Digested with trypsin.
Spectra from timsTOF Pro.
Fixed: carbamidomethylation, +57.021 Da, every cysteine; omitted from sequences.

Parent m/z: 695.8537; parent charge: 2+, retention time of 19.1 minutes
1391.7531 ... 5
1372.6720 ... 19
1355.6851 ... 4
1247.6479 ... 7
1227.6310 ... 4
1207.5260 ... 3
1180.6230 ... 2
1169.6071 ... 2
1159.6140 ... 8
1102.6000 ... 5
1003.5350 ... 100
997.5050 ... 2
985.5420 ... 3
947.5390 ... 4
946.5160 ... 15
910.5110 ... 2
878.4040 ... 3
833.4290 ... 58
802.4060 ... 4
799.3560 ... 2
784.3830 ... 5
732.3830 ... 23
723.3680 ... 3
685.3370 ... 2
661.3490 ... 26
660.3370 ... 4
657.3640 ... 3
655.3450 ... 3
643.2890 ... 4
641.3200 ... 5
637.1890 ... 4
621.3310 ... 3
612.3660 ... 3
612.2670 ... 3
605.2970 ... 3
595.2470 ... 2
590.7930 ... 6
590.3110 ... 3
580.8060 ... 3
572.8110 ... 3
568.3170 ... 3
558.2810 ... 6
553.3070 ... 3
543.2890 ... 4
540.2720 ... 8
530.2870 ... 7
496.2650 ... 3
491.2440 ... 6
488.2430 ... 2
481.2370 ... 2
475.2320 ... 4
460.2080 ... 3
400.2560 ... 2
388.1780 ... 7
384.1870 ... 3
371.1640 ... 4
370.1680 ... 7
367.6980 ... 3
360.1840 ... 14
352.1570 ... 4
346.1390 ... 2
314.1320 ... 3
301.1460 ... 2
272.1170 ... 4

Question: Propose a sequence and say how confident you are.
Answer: GSSGVGLTAAVTQDK
How sure: almost certain, 99%

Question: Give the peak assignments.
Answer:
int(SGVG): 301.1460
a5: 360.1840
b5-H2O: 370.1680
b5: 388.1780
y4: 491.2440
a7: 530.2870
b7-H2O: 540.2720
y11-NH3²⁺: 543.2890
b7: 558.2810
y5: 590.3110
b8-H2O: 641.3200
y6: 661.3490
y7: 732.3830
y8: 833.4290
y9: 946.5160
y10-H2O: 985.5420
y10: 1003.5350
y11: 1102.6000
y12: 1159.6140

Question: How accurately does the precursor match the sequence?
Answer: Computed m/z 695.8623, giving -12.3 ppm error.